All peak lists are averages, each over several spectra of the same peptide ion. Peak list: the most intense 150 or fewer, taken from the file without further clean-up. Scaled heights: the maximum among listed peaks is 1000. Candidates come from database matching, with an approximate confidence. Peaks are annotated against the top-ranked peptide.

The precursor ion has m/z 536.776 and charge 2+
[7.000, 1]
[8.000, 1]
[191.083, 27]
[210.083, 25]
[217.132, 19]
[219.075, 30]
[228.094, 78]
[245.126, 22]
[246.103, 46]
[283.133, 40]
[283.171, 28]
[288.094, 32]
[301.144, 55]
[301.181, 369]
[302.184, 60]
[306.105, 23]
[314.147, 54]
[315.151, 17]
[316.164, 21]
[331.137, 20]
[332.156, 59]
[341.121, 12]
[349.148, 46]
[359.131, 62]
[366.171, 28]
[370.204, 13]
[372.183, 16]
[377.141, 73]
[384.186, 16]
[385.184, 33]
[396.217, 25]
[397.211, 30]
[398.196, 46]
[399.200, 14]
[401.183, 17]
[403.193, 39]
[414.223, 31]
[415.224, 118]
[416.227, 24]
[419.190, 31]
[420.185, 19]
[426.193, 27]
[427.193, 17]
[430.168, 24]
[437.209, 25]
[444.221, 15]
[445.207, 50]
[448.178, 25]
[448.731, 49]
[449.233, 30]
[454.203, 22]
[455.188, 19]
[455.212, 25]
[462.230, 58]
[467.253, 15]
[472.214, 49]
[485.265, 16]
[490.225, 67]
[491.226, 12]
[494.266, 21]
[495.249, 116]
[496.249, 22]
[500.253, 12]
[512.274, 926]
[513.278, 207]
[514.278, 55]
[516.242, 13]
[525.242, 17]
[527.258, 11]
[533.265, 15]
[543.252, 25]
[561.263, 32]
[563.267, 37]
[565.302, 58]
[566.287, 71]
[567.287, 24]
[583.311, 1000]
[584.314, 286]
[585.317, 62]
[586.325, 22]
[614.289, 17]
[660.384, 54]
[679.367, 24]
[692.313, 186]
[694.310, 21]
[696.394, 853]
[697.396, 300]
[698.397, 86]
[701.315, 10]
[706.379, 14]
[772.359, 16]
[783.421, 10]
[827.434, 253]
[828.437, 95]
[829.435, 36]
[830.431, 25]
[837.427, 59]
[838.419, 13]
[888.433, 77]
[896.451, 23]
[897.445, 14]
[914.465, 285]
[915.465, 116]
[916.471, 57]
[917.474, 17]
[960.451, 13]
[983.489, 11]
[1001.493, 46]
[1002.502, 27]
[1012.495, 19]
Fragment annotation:
583.311 → y6
512.274 → y5
696.394 → y7
301.181 → y3
697.396 → y7 13C
584.314 → y6 13C
914.465 → y9
827.434 → y8
513.278 → y5 13C
415.224 → y4
495.249 → y5-17
915.465 → y9 13C
828.437 → y8 13C
698.397 → y7 13C2
228.094 → b3-18
377.141 → b4
566.287 → y6-17
490.225 → b5
359.131 → b4-18
585.317 → y6 13C2
302.184 → y3 13C
332.156 → int(SML)
462.230 → a5
916.471 → y9 13C2
514.278 → y5 13C2
314.147 → int(SML-18)
472.214 → b5-18
448.731 → y9-18(2+)
1001.493 → y10
398.196 → y4-17
246.103 → b3
349.148 → a4
283.133 → int(APN)
403.193 → int(SMLA)
829.435 → y8 13C2
561.263 → b6
288.094 → int(SSM-18)
414.223 → y8(2+)
419.190 → int(SSML)
449.233 → y9-18(2+) 13C
219.075 → int(SM)
397.211 → y4-18
366.171 → int(PNPG)
283.171 → y3-18
1002.502 → y10 13C
191.083 → int(SM-28)
543.252 → b6-18
830.431 → y8 13C3
396.217 → int(LAPN)
679.367 → y7-17
416.227 → y4 13C
567.287 → y6-17 13C
896.451 → y9-18
306.105 → int(SSM)
496.249 → y5-17 13C
245.126 → int(ML)
586.325 → y6 13C3
316.164 → int(MLA)
217.132 → int(ML-28)
917.474 → y9 13C3
315.151 → int(SML-18) 13C
772.359 → b8
533.265 → a6
399.200 → y4-17 13C
897.445 → y9-18 13C
491.226 → b5 13C
983.489 → y10-18
Likeliest peptide: ASSMLAPNPGK
Estimated confidence: 0.99
Competing matches: none found
Elemental formula: C45H77N13O15S
Order not shown by the fragments: P9-K11

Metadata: Organism: Zea mays. Spectra were acquired by CID fragmentation.